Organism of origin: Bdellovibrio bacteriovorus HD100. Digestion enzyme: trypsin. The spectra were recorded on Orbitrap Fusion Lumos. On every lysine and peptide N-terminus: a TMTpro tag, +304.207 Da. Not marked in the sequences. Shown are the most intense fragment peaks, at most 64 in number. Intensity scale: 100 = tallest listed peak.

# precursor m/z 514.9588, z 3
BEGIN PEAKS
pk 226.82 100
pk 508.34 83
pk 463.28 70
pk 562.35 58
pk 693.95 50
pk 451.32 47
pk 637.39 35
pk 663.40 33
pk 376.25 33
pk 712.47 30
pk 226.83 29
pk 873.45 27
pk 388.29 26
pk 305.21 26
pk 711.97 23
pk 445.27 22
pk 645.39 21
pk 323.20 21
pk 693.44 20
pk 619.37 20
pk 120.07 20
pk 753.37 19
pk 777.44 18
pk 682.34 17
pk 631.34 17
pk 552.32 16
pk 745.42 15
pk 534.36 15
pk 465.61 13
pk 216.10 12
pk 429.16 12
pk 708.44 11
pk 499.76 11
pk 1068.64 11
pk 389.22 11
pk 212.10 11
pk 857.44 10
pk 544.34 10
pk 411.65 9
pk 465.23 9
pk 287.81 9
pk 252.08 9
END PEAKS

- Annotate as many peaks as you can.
  y1+ 451.32, y2+ 508.34, y3+ 637.39, b1+ 376.25, b2+ 463.28, b3+ 562.35, b4+ 663.40, b5+ 777.44, y3-H2O+ 619.37, b2-H2O+ 445.27, b3-H2O+ 544.34, b4-H2O+ 645.39, a3+ 534.36, TN internal 216.10, tag ion 305.21

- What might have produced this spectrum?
  ASVTNEEGK, 99%

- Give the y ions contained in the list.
  y1, y2 and y3.

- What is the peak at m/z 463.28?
  For m/z 463.28, the assignment is b2+: the first 2 residues (AS), charge 1+.